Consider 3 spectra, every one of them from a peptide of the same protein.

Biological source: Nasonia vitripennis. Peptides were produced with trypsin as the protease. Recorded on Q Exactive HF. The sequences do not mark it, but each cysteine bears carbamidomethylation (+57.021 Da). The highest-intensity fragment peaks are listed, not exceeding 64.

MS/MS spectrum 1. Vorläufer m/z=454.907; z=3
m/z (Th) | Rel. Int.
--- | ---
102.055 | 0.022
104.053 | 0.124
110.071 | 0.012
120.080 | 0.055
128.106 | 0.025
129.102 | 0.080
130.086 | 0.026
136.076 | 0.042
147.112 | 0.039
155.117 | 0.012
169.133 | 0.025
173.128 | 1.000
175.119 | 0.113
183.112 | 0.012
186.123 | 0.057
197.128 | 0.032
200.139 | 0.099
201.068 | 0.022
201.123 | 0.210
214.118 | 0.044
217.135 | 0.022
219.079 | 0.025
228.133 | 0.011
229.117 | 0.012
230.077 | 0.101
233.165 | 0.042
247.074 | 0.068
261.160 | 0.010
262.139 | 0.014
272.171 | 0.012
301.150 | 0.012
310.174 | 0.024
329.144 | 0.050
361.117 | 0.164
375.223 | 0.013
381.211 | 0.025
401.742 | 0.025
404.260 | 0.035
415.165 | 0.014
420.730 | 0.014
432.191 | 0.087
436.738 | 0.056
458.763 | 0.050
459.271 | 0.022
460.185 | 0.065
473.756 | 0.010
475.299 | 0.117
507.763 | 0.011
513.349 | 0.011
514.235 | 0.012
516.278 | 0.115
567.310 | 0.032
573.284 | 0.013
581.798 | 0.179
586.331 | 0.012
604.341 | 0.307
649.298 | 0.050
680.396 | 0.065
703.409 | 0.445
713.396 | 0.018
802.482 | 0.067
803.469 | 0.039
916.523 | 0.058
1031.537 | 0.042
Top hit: SLMDNVVEATKR
Est. probability: 99%
Explained peaks:
| m/z | ion |
|---|---|
| 175.119 | y1 |
| 404.260 | y3 |
| 475.299 | y4 |
| 604.341 | y5 |
| 703.409 | y6 |
| 802.482 | y7 |
| 401.742 | y7 2+ |
| 916.523 | y8 |
| 458.763 | y8 2+ |
| 516.278 | y9 2+ |
| 581.798 | y10 2+ |
| 201.123 | b2 |
| 586.331 | y5-H2O |
| 507.763 | y9-NH3 2+ |
| 573.284 | y10-NH3 2+ |
| 183.112 | b2-H2O |
| 173.128 | a2 |
| 186.123 | internal-NV-CO |
| 214.118 | internal-NV |
| 219.079 | internal-MD-CO |
| 229.117 | internal-VE |
| 230.077 | internal-DN |
| 247.074 | internal-MD |
| 329.144 | internal-DNV |
| 361.117 | internal-MDN |
| 460.185 | internal-MDNV |
| 102.055 | E immonium |
| 104.053 | M immonium |

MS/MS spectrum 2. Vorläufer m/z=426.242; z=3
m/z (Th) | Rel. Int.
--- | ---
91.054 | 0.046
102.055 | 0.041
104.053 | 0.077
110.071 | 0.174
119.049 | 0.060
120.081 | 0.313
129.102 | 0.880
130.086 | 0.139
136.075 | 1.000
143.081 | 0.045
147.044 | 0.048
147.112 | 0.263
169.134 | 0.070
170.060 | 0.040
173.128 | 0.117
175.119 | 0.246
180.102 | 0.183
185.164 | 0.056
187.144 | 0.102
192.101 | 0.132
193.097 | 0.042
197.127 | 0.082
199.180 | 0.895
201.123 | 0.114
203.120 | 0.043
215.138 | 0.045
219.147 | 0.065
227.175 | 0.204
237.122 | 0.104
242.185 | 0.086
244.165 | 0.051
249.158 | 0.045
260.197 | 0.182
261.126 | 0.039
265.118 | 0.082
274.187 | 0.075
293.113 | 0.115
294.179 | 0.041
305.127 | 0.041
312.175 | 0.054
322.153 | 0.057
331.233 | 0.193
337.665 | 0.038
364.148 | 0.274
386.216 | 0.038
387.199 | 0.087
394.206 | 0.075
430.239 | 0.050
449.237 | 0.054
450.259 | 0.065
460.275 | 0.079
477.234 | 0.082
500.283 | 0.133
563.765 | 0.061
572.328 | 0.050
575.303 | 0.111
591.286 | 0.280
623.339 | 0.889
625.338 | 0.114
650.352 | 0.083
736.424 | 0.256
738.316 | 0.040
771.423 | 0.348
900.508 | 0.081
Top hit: YTLKPVADELK
Est. probability: 98%
Explained peaks:
| m/z | ion |
|---|---|
| 147.112 | y1 |
| 260.197 | y2 |
| 575.303 | y5 |
| 771.423 | y7 |
| 386.216 | y7 2+ |
| 450.259 | y8 2+ |
| 265.118 | b2 |
| 129.102 | y1-H2O |
| 130.086 | y1-NH3 |
| 242.185 | y2-H2O |
| 237.122 | a2 |
| 102.055 | E immonium |
| 136.075 | Y immonium |

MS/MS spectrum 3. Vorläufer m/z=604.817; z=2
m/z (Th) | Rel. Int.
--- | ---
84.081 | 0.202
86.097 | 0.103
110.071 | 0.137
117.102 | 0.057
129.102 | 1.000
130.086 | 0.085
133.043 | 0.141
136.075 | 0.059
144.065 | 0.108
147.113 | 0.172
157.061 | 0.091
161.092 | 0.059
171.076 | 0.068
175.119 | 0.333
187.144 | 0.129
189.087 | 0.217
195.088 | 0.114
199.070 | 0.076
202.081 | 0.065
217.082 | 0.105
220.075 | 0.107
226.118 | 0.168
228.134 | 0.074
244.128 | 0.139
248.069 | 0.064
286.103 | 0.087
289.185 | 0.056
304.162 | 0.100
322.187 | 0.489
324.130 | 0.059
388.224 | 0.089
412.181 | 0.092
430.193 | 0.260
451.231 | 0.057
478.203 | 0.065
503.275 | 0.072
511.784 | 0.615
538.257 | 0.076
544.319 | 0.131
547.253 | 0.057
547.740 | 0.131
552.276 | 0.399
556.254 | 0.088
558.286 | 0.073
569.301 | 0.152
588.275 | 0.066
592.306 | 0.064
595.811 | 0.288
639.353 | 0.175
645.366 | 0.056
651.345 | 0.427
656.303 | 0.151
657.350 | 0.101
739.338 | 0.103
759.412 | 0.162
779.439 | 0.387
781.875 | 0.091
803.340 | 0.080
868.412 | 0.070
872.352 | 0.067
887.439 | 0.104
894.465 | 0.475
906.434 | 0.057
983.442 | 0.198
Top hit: ADKDKVTEFR
Est. probability: 99%
Explained peaks:
| m/z | ion |
|---|---|
| 175.119 | y1 |
| 322.187 | y2 |
| 451.231 | y3 |
| 552.276 | y4 |
| 651.345 | y5 |
| 779.439 | y6 |
| 894.465 | y7 |
| 511.784 | y8 2+ |
| 569.301 | y9 2+ |
| 430.193 | b4 |
| 558.286 | b5 |
| 657.350 | b6 |
| 887.439 | b8 |
| 503.275 | y8-NH3 2+ |
| 412.181 | b4-H2O |
| 595.811 | p-H2O 2+ |
| 244.128 | internal-DK |
| 84.081 | K-NH3 immonium |

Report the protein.
Phosphoglycerate kinase (A0A7M7LML8).

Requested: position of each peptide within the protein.
YTLKPVADELK (127-137), ADKDKVTEFR (193-202), SLMDNVVEATKR (405-416).

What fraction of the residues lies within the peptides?
7%, that is 33 of 468 residues.